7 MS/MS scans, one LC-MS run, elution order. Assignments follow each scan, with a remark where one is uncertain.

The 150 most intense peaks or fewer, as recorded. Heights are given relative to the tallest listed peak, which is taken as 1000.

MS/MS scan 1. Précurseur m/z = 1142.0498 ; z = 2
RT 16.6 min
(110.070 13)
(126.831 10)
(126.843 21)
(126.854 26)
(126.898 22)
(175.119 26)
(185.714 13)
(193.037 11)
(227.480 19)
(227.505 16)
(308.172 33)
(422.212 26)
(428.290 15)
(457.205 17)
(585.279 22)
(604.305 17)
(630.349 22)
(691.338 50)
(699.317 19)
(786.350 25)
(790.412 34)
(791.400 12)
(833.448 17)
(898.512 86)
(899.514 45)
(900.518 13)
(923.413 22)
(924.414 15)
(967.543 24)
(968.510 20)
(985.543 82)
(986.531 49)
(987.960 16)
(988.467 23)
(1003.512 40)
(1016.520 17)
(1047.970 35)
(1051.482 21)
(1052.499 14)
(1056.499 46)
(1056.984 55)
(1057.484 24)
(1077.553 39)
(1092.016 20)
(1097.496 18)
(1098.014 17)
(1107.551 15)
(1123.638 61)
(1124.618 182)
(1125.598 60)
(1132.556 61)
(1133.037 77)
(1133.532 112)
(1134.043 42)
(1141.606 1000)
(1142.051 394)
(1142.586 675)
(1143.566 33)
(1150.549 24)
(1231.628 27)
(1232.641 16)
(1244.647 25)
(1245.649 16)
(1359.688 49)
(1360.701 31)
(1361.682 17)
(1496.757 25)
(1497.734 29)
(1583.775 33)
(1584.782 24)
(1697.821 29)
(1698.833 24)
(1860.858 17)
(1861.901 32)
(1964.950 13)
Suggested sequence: VAHNYNSHQVENVVSSSGPTR picked at isotope +1 (prob. 99%)
Chemical formula: C95H148N32O34
Share of listed intensity explained: 25%
Bonds covered: 15 of 20
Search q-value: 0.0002
Protein match: Laminin subunit beta 3 (LAMB3, F1MMK1)
Taxon: Bos taurus
Annotation: precursor-NH3^2+ iso1 (1133.532), precursor-NH3^2+ (1133.037), y11 (1132.556), y7 (691.338), y13 (1359.688), y19^2+ (1056.499), precursor-NH3^2+ iso2 (1134.043), y10 (1003.512), y19-NH3^2+ (1047.970), y8 (790.412), y15 (1583.775), b3 (308.172), y13 iso1 (1360.701), y16 (1697.821), y12 (1231.628), b4 (422.212), y1 (175.119), b7 (786.350), y14 (1496.757), y16 iso1 (1698.833), y15 iso1 (1584.782), b10 (1150.549), y18^2+ iso1 (988.467), b5 (585.279), b8 (923.413), b9 (1051.482), y20^2+ (1092.016), b6 (699.317), y6 (604.305), y17 (1860.858), y12 iso1 (1232.641), y18^2+ (987.960), b8 iso1 (924.414), imm(H) (110.070)

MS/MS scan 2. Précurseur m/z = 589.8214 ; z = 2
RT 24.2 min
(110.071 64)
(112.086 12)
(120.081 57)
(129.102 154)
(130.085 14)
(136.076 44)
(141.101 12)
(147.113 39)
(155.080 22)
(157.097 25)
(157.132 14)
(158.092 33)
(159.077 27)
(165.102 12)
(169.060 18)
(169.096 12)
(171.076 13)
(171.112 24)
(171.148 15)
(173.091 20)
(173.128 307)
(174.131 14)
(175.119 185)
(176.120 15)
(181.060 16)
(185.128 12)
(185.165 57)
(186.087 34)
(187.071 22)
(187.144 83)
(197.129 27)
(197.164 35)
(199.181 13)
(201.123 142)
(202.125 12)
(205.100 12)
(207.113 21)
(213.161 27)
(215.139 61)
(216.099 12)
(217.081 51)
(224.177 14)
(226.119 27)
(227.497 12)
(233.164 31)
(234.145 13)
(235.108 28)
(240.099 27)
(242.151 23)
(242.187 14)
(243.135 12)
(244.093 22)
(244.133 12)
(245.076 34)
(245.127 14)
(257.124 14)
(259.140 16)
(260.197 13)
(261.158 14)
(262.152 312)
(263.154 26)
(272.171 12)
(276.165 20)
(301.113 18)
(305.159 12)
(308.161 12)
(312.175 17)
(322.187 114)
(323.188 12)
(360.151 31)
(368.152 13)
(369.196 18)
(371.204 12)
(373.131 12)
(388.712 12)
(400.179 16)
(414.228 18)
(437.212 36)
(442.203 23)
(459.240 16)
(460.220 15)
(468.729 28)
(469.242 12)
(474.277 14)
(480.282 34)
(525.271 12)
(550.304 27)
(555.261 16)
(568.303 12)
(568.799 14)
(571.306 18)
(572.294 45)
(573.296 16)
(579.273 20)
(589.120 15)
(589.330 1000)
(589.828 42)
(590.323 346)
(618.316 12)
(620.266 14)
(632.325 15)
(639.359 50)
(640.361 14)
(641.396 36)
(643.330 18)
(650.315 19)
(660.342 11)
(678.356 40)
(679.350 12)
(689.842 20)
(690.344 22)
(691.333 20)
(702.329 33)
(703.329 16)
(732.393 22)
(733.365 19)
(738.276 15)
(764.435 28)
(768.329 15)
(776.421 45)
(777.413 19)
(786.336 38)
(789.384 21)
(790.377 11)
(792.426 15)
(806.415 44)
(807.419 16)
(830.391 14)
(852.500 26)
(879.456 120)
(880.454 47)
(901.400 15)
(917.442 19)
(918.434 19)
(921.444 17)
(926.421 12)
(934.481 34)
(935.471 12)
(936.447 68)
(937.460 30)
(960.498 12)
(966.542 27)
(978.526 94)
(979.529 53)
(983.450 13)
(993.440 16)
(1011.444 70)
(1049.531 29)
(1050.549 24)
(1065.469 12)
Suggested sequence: KLC(+57.02)HGLFFR picked at isotope +1 (prob. 99%)
Chemical formula: C55H84N16O11S
Share of listed intensity explained: 14%
Bonds covered: 6 of 8
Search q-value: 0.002
Protein match: Hypoxia up-regulated protein 1 (HYOU1, A0A3Q1MJM1)
Taxon: Bos taurus
Annotation: y1 (175.119), y2 (322.187), y7 (936.447), imm(H) (110.071), imm(F) (120.081), y5 (639.359), y6 (776.421), y1-NH3 (158.092), y8 (1049.531), y7^2+ (468.729), b5-NH3 (579.273), y1 iso1 (176.120), y7-NH3^2+ (460.220), y5 iso1 (640.361), b2 (242.187), b2-H2O (224.177), y6^2+ (388.712), y2 iso1 (323.188), y8^2+ (525.271), imm(R-NH3) (112.086), y2-NH3 (305.159)

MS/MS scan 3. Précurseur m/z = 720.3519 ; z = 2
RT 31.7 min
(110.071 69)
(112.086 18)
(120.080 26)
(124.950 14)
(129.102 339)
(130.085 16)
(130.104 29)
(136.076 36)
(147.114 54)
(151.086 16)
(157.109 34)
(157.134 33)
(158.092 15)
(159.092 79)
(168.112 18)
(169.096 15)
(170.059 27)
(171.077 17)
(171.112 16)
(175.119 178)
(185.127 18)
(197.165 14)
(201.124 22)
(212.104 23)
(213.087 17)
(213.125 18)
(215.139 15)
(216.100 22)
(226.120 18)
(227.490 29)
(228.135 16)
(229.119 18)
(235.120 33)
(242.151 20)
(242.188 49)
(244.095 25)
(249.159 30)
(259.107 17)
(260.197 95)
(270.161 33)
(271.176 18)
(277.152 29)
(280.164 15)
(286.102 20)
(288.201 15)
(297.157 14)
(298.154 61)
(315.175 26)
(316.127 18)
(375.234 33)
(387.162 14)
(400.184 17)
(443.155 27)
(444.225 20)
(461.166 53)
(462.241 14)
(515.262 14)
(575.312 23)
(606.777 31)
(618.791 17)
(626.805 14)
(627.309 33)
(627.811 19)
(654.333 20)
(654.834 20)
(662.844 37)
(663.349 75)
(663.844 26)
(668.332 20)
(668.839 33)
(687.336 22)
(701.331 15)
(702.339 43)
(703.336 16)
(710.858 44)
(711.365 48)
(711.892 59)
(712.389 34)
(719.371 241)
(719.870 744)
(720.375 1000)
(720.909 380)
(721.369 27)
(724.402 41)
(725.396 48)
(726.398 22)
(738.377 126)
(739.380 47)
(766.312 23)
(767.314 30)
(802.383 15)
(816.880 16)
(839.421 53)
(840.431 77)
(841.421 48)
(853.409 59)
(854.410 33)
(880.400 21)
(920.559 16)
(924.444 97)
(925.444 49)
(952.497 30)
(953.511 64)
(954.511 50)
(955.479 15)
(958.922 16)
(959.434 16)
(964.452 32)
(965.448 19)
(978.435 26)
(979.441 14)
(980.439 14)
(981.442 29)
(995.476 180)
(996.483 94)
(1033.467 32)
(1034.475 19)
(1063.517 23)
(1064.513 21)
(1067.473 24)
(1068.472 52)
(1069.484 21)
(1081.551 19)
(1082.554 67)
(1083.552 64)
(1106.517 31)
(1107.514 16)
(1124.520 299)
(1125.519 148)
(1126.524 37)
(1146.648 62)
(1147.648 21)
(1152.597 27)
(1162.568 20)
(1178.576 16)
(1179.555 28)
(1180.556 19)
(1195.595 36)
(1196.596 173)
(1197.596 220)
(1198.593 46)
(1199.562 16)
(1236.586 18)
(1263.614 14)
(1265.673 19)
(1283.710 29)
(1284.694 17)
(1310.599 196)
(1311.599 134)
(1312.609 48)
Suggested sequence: KWEAADYAESLR picked at isotope +1 (prob. 99%)
Chemical formula: C64H95N17O21
Share of listed intensity explained: 26%
Bonds covered: 10 of 11
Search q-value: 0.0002
Annotation: y10 (1124.520), y11 (1310.599), y9 (995.476), y1 (175.119), y10 iso1 (1125.519), y11 iso1 (1311.599), y6 (738.377), y8 (924.444), y9 iso1 (996.483), imm(W) (159.092), b2-NH3 (298.154), y7 (853.409), y8 iso1 (925.444), y11 iso2 (1312.609), y6 iso1 (739.380), b6 iso1 (702.339), y10 iso2 (1126.524), imm(Y) (136.076), y1-H2O (157.109), y7 iso1 (854.410), y3 (375.234), y10-H2O (1106.517), y5 (575.312), b3 (444.225), imm(R-NH3) (112.086), y2-NH3 (271.176), b6 iso2 (703.336), y10-H2O iso1 (1107.514), y1-NH3 (158.092), y2 (288.201), b6 (701.331), b4 (515.262)

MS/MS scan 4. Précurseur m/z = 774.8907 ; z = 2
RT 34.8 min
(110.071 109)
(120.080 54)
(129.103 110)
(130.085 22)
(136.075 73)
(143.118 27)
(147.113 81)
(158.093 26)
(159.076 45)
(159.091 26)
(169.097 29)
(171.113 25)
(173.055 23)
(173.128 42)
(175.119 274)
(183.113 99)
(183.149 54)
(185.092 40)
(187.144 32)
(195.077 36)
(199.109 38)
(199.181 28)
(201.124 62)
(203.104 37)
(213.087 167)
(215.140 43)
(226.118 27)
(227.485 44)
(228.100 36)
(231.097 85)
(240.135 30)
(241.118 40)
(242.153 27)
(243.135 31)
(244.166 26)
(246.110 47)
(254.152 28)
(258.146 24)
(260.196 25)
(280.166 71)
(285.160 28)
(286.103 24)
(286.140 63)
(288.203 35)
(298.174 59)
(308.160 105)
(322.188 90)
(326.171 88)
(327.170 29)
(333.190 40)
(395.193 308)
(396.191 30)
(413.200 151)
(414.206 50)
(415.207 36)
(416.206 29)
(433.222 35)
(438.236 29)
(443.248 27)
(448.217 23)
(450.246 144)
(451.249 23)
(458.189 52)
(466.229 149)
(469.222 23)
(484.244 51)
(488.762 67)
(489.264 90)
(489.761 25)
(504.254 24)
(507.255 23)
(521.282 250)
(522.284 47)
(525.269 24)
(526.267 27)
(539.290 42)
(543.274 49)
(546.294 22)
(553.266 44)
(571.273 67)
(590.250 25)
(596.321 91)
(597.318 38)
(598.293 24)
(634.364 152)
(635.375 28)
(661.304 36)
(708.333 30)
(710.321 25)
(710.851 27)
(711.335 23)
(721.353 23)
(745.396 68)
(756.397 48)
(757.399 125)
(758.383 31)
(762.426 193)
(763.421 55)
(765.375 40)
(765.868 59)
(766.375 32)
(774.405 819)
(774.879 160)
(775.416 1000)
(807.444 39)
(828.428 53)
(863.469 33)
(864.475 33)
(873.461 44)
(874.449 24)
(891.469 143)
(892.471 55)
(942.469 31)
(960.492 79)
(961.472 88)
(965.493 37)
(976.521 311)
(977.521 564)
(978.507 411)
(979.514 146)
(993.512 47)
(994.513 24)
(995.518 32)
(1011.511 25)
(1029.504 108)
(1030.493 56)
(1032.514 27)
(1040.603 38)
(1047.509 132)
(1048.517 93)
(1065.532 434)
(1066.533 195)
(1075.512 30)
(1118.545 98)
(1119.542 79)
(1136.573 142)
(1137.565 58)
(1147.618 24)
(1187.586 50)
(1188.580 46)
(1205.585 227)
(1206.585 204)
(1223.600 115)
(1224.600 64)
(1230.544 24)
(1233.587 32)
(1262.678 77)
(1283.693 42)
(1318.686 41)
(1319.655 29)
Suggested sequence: ET(-18.01)ISASSEQLAQFR (prob. 35%); or ETIS(-18.01)ASSEQLAQFR (prob. 35%); or E(-18.01)TISASSEQLAQFR (prob. 15%)
Annotation, taking the likeliest candidate: y9 (1065.532), y8 (978.507), b4-H2O (395.193), y1 (175.119), y4 (521.282), y11-H2O (1205.585), y11-H2O iso1 (1206.585), y9 iso1 (1066.533), y6 (762.426), b2 (213.087), y5 (634.364), b4 (413.200), b5-H2O (466.229), y8 iso1 (979.514), y3 (450.246), y7 (891.469), y10 (1136.573), y9-H2O (1047.509), y11 (1223.600), b3-H2O (308.160), internal-IS-H2O (183.113), y9-H2O iso1 (1048.517), y2 (322.188), y8-NH3 (961.472), b3 (326.171), y8-H2O (960.492), y6-NH3 (745.396), b6 (571.273), y11 iso1 (1224.600), internal-IS (201.124), a3 (298.174), y7 iso1 (892.471), imm(F) (120.080), b5 (484.244), b4 iso1 (414.206), a6 (543.274), y4 iso1 (522.284), internal-SAS (246.110), internal-SA (159.076), b6-H2O (553.266), y7-H2O (873.461), internal-IS-CO (173.128), y12-H2O (1318.686), a2 (185.092), internal-SAS-H2O (228.100), b2-H2O (195.077), y3-NH3 (433.222), y12-NH3 (1319.655), y1-NH3 (158.093), y7-NH3 (874.449), y4-NH3 (504.254), y3 iso1 (451.249)

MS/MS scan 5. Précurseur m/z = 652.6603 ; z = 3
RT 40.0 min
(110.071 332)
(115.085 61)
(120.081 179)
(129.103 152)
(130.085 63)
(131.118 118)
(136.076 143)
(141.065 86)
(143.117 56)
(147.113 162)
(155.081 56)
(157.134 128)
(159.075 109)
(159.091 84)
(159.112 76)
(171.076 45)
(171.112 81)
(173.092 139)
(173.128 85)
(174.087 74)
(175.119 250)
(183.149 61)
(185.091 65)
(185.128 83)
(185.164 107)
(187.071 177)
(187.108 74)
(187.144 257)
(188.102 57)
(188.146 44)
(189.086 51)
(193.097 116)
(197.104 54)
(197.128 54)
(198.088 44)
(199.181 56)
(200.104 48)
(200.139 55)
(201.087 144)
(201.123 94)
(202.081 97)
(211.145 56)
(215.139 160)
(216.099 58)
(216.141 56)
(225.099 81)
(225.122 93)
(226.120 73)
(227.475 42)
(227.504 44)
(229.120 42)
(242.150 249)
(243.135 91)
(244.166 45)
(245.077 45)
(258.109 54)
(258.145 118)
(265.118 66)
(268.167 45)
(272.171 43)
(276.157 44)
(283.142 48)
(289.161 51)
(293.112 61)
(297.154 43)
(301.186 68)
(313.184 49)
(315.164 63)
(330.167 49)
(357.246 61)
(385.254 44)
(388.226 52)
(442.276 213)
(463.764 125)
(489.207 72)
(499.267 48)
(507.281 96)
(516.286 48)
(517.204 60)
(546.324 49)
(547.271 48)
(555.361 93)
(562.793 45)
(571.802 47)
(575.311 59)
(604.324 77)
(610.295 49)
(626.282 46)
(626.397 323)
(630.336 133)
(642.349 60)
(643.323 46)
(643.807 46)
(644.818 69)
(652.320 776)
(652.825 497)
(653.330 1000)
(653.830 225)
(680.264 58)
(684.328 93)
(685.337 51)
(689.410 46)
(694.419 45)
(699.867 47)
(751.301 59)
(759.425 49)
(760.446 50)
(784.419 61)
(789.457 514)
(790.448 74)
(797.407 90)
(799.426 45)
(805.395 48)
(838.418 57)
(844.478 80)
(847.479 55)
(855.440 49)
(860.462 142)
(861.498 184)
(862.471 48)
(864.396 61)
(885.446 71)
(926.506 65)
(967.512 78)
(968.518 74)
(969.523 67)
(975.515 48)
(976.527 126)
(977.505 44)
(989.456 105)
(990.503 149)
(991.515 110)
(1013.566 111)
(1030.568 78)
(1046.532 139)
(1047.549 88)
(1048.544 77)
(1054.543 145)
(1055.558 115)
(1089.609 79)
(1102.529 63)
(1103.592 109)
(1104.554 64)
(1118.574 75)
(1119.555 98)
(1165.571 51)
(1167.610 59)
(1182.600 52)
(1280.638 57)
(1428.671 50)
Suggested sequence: LQATLDMQSGIIHAAEEK picked at isotope +1 (prob. 55%); or LQATLDMQ(+0.98)SGIIHAAEEK (prob. 15%)
Annotation, taking the likeliest candidate: imm(H) (110.071), b2 (242.150), y1 (147.113), y1-H2O (129.103), y10 (1054.543), y2-H2O (258.145), b2-NH3 (225.122), y6 (684.328), y7 (797.407), y9 (967.512), y9 iso1 (968.518), y9 iso2 (969.523), y1-NH3 (130.085), b6 (642.349), y11 (1182.600), y6 iso1 (685.337), y11-NH3 (1165.571), y13 (1428.671), b3 (313.184), y5 (547.271), y2 (276.157)

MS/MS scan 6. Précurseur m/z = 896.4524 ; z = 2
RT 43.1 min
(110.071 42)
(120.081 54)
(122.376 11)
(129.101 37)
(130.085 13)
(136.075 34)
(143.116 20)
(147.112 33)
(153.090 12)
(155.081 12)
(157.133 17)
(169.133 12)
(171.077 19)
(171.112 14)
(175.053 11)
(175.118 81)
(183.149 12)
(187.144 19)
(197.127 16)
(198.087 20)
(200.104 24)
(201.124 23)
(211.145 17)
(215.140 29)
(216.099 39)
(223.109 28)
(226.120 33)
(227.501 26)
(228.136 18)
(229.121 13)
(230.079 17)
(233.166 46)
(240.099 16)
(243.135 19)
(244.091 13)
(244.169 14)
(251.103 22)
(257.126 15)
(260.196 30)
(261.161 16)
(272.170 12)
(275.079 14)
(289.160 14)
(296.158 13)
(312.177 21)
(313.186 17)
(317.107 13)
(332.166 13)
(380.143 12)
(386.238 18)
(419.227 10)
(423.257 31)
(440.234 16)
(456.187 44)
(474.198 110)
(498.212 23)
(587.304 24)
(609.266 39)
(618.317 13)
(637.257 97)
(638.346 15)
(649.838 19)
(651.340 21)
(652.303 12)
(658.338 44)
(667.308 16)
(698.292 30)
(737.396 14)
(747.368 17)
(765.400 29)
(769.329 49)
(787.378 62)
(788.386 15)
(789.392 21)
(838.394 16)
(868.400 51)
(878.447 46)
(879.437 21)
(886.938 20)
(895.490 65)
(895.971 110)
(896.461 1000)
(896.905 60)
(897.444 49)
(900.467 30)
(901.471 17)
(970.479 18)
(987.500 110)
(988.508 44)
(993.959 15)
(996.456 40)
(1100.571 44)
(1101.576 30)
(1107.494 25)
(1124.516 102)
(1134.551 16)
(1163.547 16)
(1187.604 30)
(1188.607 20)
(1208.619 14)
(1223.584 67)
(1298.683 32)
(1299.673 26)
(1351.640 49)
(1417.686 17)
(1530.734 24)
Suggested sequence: IFNDNSLSIEAFQHR picked at isotope +1 (prob. 98%)
Chemical formula: C79H119N23O25
Share of listed intensity explained: 22%
Bonds covered: 12 of 14
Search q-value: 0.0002
Protein match: Signal transducer and activator of transcription (STAT6, F1MGJ4)
Taxon: Bos taurus
Annotation: y8 (987.500), y1 (175.118), y6 (787.378), imm(F) (120.081), b12 (1351.640), a2 (233.166), y8 iso1 (988.508), y9 (1100.571), y5 (658.338), imm(H) (110.071), y10 (1187.604), y7 (900.467), y9 iso1 (1101.576), y13 (1530.734), y4 (587.304), y11^2+ (651.340), y2 (312.177), precursor-H2O^2+ (886.938), y10 iso1 (1188.607), y8-NH3 (970.479), y7 iso1 (901.471), y3 (440.234), b2 (261.161), y6 iso1 (788.386), internal-DNS (317.107)

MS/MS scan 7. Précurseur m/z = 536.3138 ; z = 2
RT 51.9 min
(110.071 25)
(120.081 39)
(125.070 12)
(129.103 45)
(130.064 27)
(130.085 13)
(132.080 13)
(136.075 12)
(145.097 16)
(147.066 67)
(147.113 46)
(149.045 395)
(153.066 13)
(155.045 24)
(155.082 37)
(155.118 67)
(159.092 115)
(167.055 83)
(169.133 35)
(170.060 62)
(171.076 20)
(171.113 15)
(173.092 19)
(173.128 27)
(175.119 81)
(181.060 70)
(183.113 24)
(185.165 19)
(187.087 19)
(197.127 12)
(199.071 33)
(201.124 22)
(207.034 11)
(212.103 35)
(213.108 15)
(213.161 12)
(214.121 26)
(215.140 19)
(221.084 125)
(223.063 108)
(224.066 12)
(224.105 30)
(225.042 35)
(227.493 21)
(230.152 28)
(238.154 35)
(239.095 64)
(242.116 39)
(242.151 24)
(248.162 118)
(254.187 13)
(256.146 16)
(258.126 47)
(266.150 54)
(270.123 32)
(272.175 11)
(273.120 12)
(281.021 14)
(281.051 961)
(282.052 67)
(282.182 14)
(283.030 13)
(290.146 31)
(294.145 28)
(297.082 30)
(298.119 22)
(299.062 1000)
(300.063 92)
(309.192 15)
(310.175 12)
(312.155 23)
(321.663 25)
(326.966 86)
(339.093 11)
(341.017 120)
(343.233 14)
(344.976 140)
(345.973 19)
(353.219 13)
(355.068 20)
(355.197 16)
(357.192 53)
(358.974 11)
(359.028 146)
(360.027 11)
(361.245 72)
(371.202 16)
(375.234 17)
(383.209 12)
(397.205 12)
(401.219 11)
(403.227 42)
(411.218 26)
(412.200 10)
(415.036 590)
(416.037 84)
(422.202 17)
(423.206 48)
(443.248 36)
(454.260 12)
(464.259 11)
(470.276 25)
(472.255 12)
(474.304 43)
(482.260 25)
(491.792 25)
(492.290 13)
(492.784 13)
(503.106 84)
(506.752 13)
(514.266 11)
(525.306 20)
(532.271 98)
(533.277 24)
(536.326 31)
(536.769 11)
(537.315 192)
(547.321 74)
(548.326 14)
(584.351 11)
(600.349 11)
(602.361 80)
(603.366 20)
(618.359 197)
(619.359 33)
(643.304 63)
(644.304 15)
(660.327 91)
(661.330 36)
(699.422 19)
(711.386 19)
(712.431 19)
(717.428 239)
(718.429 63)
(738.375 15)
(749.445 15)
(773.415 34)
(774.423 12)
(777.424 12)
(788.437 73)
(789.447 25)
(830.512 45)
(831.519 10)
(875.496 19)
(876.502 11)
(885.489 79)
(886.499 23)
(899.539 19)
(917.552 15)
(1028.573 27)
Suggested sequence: AT(-18.01)SIVAWLTK (prob. 55%); or ATS(-18.01)IVAWLTK (prob. 35%)
Protein match: Alpha-2-macroglobulin like 1 (A2ML1, F1MB32)
Taxon: Bos taurus
Annotation, taking the likeliest candidate: y6 (717.428), y5 (618.359), y2 (248.162), imm(W) (159.092), y4 (547.321), y3 (361.245), y6 iso1 (718.429), y1 (147.113), y1-H2O (129.103), y7 (830.512), b3 (242.116), b2 (155.082), y5 iso1 (619.359), b3-H2O (224.105), y2-H2O (230.152), a3 (214.121), y9-H2O^2+ (491.792), b6 (525.306), y6-H2O (699.422), b7 (711.386), y8-H2O (899.539), b4 (355.197), y8 (917.552), y4 iso1 (548.326), y3-H2O (343.233), y1-NH3 (130.085), y9-H2O^2+ iso1 (492.290), b5 (454.260), y5-H2O (600.349), y7 iso1 (831.519)

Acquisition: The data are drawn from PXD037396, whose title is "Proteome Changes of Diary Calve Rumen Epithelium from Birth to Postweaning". This sample is of Bos taurus origin. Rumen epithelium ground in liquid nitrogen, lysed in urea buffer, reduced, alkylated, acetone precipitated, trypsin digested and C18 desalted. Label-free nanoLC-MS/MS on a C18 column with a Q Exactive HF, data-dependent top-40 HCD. The sample: strain: Holstein; material: rumen epithelium. Enzyme used for proteolysis: trypsin. MS2 spectra: HCD, acquired on Q Exactive HF.